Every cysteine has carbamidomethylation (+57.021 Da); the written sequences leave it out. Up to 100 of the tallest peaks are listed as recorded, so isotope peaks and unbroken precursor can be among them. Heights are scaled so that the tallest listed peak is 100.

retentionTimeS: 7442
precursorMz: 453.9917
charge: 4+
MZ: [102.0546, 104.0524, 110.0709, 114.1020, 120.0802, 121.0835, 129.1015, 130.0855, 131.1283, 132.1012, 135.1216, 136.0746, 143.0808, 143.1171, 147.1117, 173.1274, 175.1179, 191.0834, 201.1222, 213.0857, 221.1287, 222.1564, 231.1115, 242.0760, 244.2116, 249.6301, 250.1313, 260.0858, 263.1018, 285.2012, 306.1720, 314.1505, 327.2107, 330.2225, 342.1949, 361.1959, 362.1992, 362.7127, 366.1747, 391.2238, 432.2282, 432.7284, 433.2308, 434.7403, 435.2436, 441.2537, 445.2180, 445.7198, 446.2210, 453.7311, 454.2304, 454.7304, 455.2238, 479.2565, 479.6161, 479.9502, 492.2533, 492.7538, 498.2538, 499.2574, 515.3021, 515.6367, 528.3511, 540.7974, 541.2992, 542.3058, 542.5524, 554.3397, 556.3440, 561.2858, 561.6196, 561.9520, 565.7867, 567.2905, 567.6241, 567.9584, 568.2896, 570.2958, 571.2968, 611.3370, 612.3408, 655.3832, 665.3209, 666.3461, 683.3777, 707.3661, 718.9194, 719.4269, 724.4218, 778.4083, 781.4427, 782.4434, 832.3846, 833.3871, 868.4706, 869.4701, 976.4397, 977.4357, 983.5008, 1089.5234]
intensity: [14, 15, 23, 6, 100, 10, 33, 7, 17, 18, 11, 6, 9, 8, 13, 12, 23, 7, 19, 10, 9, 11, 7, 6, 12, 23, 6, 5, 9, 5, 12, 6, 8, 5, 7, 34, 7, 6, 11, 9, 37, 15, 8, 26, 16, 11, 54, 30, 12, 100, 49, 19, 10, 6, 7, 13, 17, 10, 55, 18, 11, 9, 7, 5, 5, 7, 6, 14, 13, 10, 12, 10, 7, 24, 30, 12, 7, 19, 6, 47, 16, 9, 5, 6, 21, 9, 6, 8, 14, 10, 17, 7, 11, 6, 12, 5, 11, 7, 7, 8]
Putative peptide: LGRVQEFDSGLLHWR (secure)
Modifications: none | Chemical formula: C82H125N25O22 | Theoretical neutral mass: 1811.9431 Da | Precursor mass error: -3.0 ppm | Intensity explained: 47% | Species: Homo sapiens | Observed mass: 1811.938 Da | Order not fixed by the main ion series: G2-R3, V4-Q5
Annotated peaks:
| m/z | ion |
|---|---|
| 102.05 | imm(E) |
| 110.07 | imm(H) |
| 120.08 | imm(F) |
| 121.08 | imm(F) iso1 |
| 143.12 | a2 |
| 175.12 | y1 |
| 242.08 | internal DSG-H2O |
| 249.63 | y3(2+) |
| 250.13 | y3(2+) iso1 |
| 260.09 | internal DSG |
| 263.10 | internal FD |
| 306.17 | y4(2+) |
| 327.21 | b3 |
| 342.19 | b6(2+) |
| 361.20 | y2 |
| 362.20 | y2 iso1 |
| 362.71 | y5(2+) |
| 391.22 | y6(2+) |
| 434.74 | y7(2+) |
| 435.24 | y7(2+) iso1 |
| 441.25 | internal GRVQ |
| 492.25 | y8(2+) |
| 492.75 | y8(2+) iso1 |
| 498.25 | y3 |
| 499.26 | y3 iso1 |
| 554.34 | b5 |
| 565.79 | y9(2+) |
| 567.29 | y14(3+) |
| 567.62 | y14(3+) iso1 |
| 567.96 | y14(3+) iso2 |
| 568.29 | y14(3+) iso3 |
| 611.34 | y4 |
| 612.34 | y4 iso1 |
| 655.38 | a6 |
| 666.35 | b6-NH3 |
| 683.38 | b6 |
| 724.42 | y5 |
| 781.44 | y6 |
| 782.44 | y6 iso1 |
| 868.47 | y7 |
| 869.47 | y7 iso1 |
| 983.50 | y8 |
| 1089.52 | b10 |

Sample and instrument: Taxonomy: Homo sapiens. Proteomic profiling of the brain-metastatic breast cancer cell line 231-BR, looking for biomarkers and therapeutic targets of brain metastasis. The runs appear to be fractions or samples (S1-S4) with replicate injections. Proteolysis was carried out with trypsin. The data were collected using HCD fragmentation.